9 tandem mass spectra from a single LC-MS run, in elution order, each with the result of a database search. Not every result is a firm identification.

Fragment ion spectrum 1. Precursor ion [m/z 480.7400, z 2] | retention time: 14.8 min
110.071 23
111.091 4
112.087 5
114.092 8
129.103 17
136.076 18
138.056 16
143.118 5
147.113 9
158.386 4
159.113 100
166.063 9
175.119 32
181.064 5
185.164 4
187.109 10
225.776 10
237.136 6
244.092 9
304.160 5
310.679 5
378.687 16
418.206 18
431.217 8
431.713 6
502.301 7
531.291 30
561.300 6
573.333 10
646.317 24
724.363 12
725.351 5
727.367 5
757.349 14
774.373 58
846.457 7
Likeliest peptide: SVQDINER (0.98)
Modifications: none | Explained intensity: 60% | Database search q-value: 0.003
What each peak is: {"a2": 159.113, "y6": 774.373, "y1": 175.119, "y4": 531.291, "y5": 646.317, "y3": 418.206, "y6-18(2+)": 378.687, "y6-17": 757.349, "b2": 187.109, "int(QD)": 244.092, "imm R-17": 112.087, "y2": 304.160}

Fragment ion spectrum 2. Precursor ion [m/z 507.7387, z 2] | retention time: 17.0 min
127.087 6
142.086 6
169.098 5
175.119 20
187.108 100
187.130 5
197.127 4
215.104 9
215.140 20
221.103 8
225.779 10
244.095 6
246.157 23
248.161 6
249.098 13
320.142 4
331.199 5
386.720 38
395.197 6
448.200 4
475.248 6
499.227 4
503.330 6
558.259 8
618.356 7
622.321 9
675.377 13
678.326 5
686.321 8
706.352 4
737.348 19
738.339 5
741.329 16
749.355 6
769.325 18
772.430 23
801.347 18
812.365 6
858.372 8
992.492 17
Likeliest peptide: no peptide assigned

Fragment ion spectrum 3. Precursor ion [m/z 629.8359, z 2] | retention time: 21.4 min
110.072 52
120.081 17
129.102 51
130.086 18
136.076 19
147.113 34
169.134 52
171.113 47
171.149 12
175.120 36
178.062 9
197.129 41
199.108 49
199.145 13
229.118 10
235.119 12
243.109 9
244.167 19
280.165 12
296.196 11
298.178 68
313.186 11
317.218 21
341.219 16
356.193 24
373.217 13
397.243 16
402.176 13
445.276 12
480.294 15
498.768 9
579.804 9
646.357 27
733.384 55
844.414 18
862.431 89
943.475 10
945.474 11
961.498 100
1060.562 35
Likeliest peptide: unidentified

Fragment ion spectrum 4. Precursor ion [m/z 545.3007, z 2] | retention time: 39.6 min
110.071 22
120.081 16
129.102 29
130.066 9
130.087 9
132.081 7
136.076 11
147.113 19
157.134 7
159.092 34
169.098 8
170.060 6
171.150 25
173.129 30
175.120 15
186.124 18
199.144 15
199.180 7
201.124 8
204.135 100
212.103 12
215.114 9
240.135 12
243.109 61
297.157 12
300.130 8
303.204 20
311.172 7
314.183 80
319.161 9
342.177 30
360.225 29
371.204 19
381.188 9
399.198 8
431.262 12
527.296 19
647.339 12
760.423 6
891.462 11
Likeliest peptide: VVMLGLDSAGK (0.90)
Modifications: none | Explained intensity: 31% | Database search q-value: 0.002
What each peak is: {"y2": 204.135, "y1-18": 129.102, "a2": 171.150, "y1": 147.113, "y2-18": 186.124, "b2": 199.144, "y7": 647.339, "y9": 891.462, "y1-17": 130.087, "y8": 760.423}

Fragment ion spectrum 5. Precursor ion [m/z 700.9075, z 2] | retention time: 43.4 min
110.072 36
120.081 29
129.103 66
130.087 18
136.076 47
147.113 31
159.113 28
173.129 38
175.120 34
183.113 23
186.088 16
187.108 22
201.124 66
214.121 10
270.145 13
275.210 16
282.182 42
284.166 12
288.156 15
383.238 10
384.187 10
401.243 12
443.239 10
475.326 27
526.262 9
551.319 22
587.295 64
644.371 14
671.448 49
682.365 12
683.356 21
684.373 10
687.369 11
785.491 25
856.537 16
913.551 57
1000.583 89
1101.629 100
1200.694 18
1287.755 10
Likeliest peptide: no peptide assigned

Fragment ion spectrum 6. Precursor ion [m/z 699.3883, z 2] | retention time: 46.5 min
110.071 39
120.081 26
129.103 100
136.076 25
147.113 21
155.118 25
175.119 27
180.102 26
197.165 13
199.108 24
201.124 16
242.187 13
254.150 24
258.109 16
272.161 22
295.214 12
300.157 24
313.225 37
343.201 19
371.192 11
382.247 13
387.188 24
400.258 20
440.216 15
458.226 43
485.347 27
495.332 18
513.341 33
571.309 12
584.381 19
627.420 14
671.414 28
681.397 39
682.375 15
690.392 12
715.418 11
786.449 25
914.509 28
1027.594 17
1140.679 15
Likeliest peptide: QELLQAIQVAER (0.90)
Modifications: none | Explained intensity: 19% | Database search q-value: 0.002
What each peak is: {"y8": 914.509, "y1": 175.119, "y7": 786.449, "a3": 343.201, "y9": 1027.594, "b2": 258.109, "y10": 1140.679, "parent-18(2+)": 690.392, "y6": 715.418, "b3": 371.192}

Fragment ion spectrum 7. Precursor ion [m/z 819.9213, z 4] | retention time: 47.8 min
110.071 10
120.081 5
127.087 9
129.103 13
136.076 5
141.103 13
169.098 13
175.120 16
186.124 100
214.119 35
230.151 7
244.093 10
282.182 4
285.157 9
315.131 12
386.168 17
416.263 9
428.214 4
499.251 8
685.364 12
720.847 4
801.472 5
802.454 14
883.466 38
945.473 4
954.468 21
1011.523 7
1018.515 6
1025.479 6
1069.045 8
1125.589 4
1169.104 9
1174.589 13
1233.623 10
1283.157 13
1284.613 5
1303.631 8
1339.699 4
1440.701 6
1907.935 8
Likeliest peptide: not identified

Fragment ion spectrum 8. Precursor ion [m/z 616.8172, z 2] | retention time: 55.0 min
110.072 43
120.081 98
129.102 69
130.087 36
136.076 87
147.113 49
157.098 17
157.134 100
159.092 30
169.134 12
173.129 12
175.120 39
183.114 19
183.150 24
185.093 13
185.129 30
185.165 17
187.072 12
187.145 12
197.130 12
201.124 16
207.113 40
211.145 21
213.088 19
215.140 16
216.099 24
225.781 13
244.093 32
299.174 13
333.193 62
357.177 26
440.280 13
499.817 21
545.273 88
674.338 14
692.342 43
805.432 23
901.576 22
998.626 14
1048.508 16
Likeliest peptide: none found

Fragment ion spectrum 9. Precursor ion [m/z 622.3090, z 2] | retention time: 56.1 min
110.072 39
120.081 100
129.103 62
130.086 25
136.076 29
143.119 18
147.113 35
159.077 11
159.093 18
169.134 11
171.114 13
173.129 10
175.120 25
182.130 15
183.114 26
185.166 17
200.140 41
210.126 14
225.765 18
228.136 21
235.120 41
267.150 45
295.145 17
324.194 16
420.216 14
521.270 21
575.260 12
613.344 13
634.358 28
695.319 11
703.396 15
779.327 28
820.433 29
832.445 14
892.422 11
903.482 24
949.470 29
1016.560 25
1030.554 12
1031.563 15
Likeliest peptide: FFEWLTSASR (0.95)
Modifications: none | Explained intensity: 34% | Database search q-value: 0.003
What each peak is: {"imm F": 120.081, "a2": 267.150, "y7": 820.433, "y8": 949.470, "y6": 634.358, "y1": 175.120, "y5": 521.270, "imm W": 159.093, "b2": 295.145, "y4": 420.216}

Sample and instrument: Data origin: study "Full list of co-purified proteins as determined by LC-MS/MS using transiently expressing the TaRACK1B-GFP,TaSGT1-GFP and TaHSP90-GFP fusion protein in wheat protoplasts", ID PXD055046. This one is from Triticum aestivum. GFP-tagged wheat proteins TaRACK1B, TaSGT1 and TaHSP90 were transiently expressed in wheat protoplasts and immunoprecipitated to identify their co-purifying interacting proteins by LC-MS/MS. Each run holds the pull-down of one bait protein. For digestion, trypsin was used. For these spectra the fragmentation method was HCD.